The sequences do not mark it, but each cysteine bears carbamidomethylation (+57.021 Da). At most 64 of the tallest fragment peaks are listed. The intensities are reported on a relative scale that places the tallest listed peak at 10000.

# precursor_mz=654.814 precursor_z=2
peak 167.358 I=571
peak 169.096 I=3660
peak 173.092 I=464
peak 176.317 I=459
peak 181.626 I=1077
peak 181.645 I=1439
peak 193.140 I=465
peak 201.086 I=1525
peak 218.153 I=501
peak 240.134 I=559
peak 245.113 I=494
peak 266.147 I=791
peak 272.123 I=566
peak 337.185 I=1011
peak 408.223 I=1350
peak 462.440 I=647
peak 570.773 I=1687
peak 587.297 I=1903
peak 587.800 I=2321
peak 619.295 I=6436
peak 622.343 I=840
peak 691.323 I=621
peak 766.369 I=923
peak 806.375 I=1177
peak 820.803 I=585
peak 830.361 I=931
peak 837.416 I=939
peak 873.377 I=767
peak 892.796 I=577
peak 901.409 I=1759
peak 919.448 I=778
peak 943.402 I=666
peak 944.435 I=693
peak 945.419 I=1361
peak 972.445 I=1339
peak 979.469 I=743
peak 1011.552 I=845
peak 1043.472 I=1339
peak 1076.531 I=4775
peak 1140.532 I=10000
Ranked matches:
1. APPAAASYSQAM(ox)K, 99%
Mods: oxidation on M12; Calculated monoisotopic mass: 1307.6180 Da; Intensity explained: 70%; Bonds covered: 7 of 12; Neutral mass: 1307.613 Da; Cleavage: one end was not made by the enzyme; Order not shown by the fragments: S7-Q10, A11-K13
Ion assignments:
peak 167.358 I=571 [unknown]
peak 169.096 I=3660 [b2]
peak 173.092 I=464 [unknown]
peak 176.317 I=459 [unknown]
peak 181.626 I=1077 [unknown]
peak 181.645 I=1439 [unknown]
peak 193.140 I=465 [unknown]
peak 201.086 I=1525 [unknown]
peak 218.153 I=501 [unknown]
peak 240.134 I=559 [int PAA]
peak 245.113 I=494 [unknown]
peak 266.147 I=791 [b3]
peak 272.123 I=566 [unknown]
peak 337.185 I=1011 [b4]
peak 408.223 I=1350 [b5]
peak 462.440 I=647 [unknown]
peak 570.773 I=1687 [y11 2+]
peak 587.297 I=1903 [y12-CH4SO 2+]
peak 587.800 I=2321 [y12-CH4SO 2+ iso1]
peak 619.295 I=6436 [y12 2+]
peak 622.343 I=840 [unknown]
peak 691.323 I=621 [unknown]
peak 766.369 I=923 [y7-CH4SO]
peak 806.375 I=1177 [unknown]
peak 820.803 I=585 [unknown]
peak 830.361 I=931 [y7]
peak 837.416 I=939 [unknown]
peak 873.377 I=767 [unknown]
peak 892.796 I=577 [unknown]
peak 901.409 I=1759 [y8]
peak 919.448 I=778 [unknown]
peak 943.402 I=666 [unknown]
peak 944.435 I=693 [b10]
peak 945.419 I=1361 [unknown]
peak 972.445 I=1339 [y9]
peak 979.469 I=743 [unknown]
peak 1011.552 I=845 [unknown]
peak 1043.472 I=1339 [y10]
peak 1076.531 I=4775 [y11-CH4SO]
peak 1140.532 I=10000 [y11]

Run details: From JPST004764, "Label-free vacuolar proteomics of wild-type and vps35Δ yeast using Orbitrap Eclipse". Organism: Saccharomyces cerevisiae. Proteins were subjected to digestion with trypsin. Run on Orbitrap Eclipse, fragmented with HCD.